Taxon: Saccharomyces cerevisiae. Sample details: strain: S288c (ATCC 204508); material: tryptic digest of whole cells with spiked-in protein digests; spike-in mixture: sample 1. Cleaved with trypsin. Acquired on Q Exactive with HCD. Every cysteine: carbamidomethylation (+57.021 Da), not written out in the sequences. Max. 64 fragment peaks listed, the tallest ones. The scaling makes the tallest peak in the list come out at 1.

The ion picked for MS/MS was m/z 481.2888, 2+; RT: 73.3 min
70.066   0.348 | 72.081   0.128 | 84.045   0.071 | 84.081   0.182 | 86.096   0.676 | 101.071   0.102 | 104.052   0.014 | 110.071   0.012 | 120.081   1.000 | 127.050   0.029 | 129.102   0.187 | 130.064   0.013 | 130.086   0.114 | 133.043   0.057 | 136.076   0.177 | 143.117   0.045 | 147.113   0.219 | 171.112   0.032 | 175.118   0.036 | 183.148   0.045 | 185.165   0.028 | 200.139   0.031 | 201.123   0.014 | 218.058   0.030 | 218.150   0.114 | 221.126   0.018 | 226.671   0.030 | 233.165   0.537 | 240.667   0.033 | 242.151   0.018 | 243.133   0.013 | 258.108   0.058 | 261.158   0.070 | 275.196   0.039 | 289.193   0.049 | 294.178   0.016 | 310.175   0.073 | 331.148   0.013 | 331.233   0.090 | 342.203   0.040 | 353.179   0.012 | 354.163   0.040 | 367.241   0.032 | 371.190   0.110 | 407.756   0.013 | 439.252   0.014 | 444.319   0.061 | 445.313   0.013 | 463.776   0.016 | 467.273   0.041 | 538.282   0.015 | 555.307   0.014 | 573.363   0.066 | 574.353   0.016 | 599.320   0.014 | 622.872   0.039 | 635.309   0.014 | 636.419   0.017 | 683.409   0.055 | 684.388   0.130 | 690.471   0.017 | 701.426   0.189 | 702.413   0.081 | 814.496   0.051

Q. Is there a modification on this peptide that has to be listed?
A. Nope.

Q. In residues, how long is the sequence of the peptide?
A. 8 residues.

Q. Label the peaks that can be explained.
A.
147.113  y1 +K
218.150  y2 +A
331.233  y3 +L
444.319  y4 +L
573.363  y5 +E
701.426  y6 +Q
814.496  y7 +L
407.756  y7^2
261.158  b2 +FL
129.102  y1-H2O
130.086  y1-NH3
200.139  y2-H2O
201.123  y2-NH3
683.409  y6-H2O
684.388  y6-NH3
342.203  y6-H2O^2
233.165  a2
242.151  int(LQ)
243.133  int(EL)
258.108  int(QE)
371.190  int(LQE)
84.045  E-H2O immonium
84.081  K-NH3 immonium
86.096  L/I immonium
101.071  Q immonium
120.081  F immonium

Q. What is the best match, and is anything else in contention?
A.
#1 FLQELLAK | 0.99

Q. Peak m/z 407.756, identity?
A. m/z 407.756 corresponds to y7^2, i.e. the last 7 residues (LQELLAK), charge 2+.

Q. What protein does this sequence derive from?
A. Regulator of calcineurin 2 (RCN2, Q12044), residues 73 to 80.